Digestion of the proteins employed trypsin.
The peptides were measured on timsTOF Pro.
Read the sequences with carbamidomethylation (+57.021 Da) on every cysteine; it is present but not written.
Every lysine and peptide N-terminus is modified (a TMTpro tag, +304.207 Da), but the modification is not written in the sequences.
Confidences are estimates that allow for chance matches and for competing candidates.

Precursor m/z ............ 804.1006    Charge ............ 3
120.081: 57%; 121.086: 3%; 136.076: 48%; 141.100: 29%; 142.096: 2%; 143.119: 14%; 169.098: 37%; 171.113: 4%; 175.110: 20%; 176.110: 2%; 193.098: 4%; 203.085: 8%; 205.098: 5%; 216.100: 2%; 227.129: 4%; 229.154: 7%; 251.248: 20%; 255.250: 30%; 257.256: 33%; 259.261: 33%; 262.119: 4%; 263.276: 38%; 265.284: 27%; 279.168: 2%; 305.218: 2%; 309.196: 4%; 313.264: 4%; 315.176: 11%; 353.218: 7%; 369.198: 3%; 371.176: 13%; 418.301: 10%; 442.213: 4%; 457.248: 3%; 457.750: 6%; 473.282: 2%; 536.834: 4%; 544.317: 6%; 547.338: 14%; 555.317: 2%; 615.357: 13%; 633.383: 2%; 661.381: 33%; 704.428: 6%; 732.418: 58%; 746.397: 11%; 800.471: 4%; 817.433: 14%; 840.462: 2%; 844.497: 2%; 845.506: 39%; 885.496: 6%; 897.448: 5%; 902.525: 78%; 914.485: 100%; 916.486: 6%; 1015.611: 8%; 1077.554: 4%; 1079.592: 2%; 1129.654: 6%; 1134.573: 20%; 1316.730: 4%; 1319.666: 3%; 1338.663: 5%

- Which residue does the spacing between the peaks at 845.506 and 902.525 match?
  A gap of 57.019 fits glycine (G), residue mass 57.021.

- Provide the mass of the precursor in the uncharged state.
  Take the m/z, subtract 1.00728, multiply what remains by 3, and you get 2409.280 Da.

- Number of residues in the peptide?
  It contains 21 residues.

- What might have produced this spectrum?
  LENALGIGGFGYPAMAAINAR - 99%

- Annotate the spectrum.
  y(9) = 914.485, b(6) = 902.525, b(4) = 732.418, immonium F = 120.081, immonium Y = 136.076, b(5) = 845.506, int PA = 169.098, b(3) = 661.381, y(11) = 1134.573, y(8) = 817.433, int LG-CO = 143.119, b(2) = 547.338, y(6) = 615.357, int PAMA = 371.176, y(7) = 746.397, b(1) = 418.301, int AM = 203.085, b(7) = 1015.611, a(4) = 704.428, b(9) = 1129.654, y(9)++ = 457.750, b(6)-NH3 = 885.496, y(5) = 544.317, y(13) = 1338.663, int GF = 205.098, b(11)-NH3 = 1316.730, y(10) = 1077.554, int LG = 171.113, int GGF = 262.119, int PAMAA = 442.213, immonium F 13C = 121.086, a(3) = 633.383, y(4) = 473.282

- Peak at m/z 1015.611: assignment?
  The peak at m/z 1015.611 is assigned to b(7), which represents the first 7 residues (LENALGI), charge 1+.

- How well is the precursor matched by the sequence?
  The error is 0.0 ppm relative to the theoretical m/z of 804.1006.

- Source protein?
  Protein disulfide-isomerase A6 (Pdia6, A0A8C2MCQ6), residues 350 to 370.